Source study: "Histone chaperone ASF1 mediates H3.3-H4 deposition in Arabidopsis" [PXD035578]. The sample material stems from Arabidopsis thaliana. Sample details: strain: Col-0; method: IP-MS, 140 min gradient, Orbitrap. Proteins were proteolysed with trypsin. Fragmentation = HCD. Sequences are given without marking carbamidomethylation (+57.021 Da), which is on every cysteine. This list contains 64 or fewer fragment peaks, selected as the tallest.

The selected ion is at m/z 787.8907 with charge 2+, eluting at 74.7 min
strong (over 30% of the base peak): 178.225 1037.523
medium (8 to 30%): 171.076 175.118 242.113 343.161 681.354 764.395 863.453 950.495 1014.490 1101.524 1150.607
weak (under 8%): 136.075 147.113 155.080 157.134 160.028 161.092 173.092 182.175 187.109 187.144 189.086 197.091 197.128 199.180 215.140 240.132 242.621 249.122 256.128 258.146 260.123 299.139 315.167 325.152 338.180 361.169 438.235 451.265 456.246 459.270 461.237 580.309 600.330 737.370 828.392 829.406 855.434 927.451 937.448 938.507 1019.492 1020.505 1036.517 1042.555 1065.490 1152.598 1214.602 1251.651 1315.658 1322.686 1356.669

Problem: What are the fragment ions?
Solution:
175.118,y1 +R
338.180,y2 +Y
451.265,y3 +L
580.309,y4 +E
681.354,y5 +T
828.392,y6 +M(+15.99)
927.451,y7 +V
1014.490,y8 +S
1101.524,y9 +S
1214.602,y10 +L
1315.658,y11 +T
737.370,y13++ +SA
189.086,b2 +TS
260.123,b3 +A
361.169,b4 +T
764.395,y6-CH4SO
950.495,y8-CH4SO
1037.523,y9-CH4SO
1150.607,y10-CH4SO
1251.651,y11-CH4SO
1322.686,y12-CH4SO
171.076,b2-H2O
242.113,b3-H2O
343.161,b4-H2O
456.246,b5-H2O
161.092,a2
136.075,immonium Y

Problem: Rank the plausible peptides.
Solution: TSATLSSVM(+15.99)TELYR
P(correct): 0.99